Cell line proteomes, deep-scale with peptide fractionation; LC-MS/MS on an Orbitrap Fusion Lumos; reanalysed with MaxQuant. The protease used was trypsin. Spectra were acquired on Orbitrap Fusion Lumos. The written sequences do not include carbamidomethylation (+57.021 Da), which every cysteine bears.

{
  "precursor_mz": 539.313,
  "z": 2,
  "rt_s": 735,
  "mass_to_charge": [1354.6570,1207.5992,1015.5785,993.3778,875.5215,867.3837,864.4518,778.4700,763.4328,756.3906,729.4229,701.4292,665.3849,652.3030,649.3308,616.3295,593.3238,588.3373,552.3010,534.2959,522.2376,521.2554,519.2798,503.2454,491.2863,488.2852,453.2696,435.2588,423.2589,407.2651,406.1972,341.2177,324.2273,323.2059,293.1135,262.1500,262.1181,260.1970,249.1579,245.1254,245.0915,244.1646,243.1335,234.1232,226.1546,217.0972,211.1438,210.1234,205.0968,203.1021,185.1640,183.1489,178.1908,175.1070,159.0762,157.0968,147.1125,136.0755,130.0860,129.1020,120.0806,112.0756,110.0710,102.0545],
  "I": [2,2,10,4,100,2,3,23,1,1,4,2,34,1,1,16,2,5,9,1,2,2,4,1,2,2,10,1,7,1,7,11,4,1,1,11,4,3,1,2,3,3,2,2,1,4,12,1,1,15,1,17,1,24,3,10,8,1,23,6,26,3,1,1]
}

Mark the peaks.
147.11 y1 +K; 260.20 y2 +I; 423.26 y3 +Y; 552.30 y4 +E; 665.38 y5 +L; 778.47 y6 +L; 875.52 y7 +P; 203.10 b2 +TT; 129.10 y1-H2O; 130.09 y1-NH3; 534.30 y4-H2O; 175.11 a2; 183.15 internal PL-CO; 211.14 internal PL; 243.13 internal LE; 293.11 internal EY; 324.23 internal PLL; 406.20 internal LEY; 453.27 internal PLLE; 519.28 internal LLEY; 616.33 internal PLLEY; 102.05 E immonium; 136.08 Y immonium

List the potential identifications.
1. TTPLLEYIK (confidence 0.99)

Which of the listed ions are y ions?
y1, y2, y3, y4, y5, y6 and y7.

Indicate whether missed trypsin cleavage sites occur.
Count: 0.

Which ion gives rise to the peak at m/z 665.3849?
m/z 665.3849 is labelled y5, which refers to the last 5 residues (LEYIK), charge 1+.

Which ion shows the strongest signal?
Identity of m/z 875.5215: y7 - the last 7 residues (PLLEYIK), charge 1+.